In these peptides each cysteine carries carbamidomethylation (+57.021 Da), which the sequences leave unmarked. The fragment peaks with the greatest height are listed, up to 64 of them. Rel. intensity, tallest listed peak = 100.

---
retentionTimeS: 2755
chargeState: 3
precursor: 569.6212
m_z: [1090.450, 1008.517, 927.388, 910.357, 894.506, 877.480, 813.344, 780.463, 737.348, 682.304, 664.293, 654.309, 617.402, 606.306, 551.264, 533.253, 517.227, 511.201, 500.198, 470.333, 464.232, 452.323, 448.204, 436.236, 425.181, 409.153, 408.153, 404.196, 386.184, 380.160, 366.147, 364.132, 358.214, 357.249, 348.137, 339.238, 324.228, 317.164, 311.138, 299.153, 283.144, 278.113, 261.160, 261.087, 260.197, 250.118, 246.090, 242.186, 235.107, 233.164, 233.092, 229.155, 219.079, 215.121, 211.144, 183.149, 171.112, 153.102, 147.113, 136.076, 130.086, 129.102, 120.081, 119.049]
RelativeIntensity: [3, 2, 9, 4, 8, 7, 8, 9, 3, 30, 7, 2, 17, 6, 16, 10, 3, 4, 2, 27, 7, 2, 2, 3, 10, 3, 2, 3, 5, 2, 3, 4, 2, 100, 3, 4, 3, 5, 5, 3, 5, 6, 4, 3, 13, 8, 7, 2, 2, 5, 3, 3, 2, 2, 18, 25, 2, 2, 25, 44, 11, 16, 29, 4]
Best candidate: KGMFSMMNYFLPLK
Estimated confidence: firm, 99%
Runners-up: none in contention
Elemental formula: C80H123N17O18S3
Precursor mass error: +1.4 ppm
Bonds covered: 11 of 13
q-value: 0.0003
Fragment assignments:
F immonium	120.08
y(1)-H2O+	129.10
y(1)-NH3+	130.09
Y immonium	136.08
y(1)+	147.11
int. LP-CO	183.15
int. LP	211.14
int. SM	219.08
int. FL-CO	233.16
int. FS	235.11
y(2)-H2O+	242.19
int. MN	246.09
int. NY-CO	250.12
y(2)+	260.20
int. FL	261.16
int. NY	278.11
int. YF-CO	283.14
b(3)-H2O+	299.15
int. YF	311.14
b(3)+	317.16
int. LPL	324.23
y(3)-H2O+	339.24
int. MFS-H2O	348.14
y(3)+	357.25
int. FLP	358.21
int. MFS	366.15
int. MNY	409.15
int. NYF	425.18
a(4)+	436.24
y(4)-H2O+	452.32
b(4)+	464.23
y(4)+	470.33
b(5)-H2O+	533.25
b(5)+	551.26
y(5)+	617.40
a(6)+	654.31
b(6)-H2O+	664.29
b(6)+	682.30
y(6)+	780.46
b(7)+	813.34
y(7)-NH3+	877.48
y(7)+	894.51
b(8)-NH3+	910.36
b(8)+	927.39
y(8)-NH3+	1008.52
b(9)+	1090.45

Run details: Cleavage enzyme: trypsin. MS2 spectra: HCD, acquired on Q Exactive.